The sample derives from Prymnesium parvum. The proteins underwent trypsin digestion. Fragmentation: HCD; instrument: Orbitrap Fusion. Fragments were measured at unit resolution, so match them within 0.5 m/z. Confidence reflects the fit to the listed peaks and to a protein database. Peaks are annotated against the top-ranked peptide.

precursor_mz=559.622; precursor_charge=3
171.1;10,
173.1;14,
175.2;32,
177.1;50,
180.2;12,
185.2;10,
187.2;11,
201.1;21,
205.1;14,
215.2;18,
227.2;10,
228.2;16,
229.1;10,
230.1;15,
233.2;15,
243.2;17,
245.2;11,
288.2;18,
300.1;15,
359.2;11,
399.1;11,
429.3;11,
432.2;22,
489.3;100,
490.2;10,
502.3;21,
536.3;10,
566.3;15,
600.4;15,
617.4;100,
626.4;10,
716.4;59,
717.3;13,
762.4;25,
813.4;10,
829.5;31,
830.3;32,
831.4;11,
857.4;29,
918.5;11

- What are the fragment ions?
  175.2 [y1] | 177.1 [a2] | 187.2 [b2-H2O] | 205.1 [b2] | 245.2 [y5++] | 288.2 [y2] | 432.2 [y4] | 489.3 [y5] | 490.2 [y5 iso1] | 617.4 [y6] | 716.4 [y7] | 829.5 [y8]

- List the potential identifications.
  GFNDEATILVQGGSLR
Confidence: secure
Not ruled out: none

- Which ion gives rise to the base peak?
  At m/z 617.4: y6, corresponding to the last 6 residues (QGGSLR), charge 1+.

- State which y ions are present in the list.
  y1, y2, y4, y5, y6, y7 and y8.

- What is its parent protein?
  Uncharacterized protein (AB1Y20_003827, A0AB34J8D8), residues 44 to 59.